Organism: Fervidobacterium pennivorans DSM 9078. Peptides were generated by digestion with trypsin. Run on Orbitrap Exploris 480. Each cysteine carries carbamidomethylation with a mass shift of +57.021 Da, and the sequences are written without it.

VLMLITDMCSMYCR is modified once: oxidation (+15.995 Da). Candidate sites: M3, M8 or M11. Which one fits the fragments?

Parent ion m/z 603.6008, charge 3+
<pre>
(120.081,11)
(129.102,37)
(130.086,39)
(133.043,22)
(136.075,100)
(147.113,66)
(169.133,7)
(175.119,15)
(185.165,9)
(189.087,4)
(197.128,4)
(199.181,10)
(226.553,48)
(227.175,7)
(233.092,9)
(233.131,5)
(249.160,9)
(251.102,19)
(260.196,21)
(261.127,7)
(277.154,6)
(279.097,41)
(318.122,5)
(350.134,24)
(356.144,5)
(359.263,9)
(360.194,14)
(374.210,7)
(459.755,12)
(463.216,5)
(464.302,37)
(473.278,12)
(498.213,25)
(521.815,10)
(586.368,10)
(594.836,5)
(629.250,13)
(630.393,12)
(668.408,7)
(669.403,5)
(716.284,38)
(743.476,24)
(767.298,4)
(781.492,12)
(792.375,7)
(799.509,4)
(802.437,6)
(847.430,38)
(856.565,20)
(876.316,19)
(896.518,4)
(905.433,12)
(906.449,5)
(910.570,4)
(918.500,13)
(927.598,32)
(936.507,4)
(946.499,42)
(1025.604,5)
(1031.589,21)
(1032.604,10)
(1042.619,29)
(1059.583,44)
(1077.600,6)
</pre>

The modification lies on M3, hence VLM(ox)LITDMCSMYCR. Placement on M3 fits b3 at 360.194, b4 at 473.278 and b5 at 586.368; placement on M8 does not. The site that agrees with b3 at 360.194, y5 at 716.284 and y6 at 876.316 is M3 and not M11.

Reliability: firm
Explained peaks:
136.075  imm. Y
716.284  y5
498.213  y3
350.134  y5-NH3++
133.043  imm. C(cam)
876.316  y6
175.119  y1
360.194  b3
629.250  y4
473.278  b4
586.368  b5
185.165  a2
374.210  internal LM(ox)L
802.437  b7
318.122  y2-NH3
669.403  b6-H2O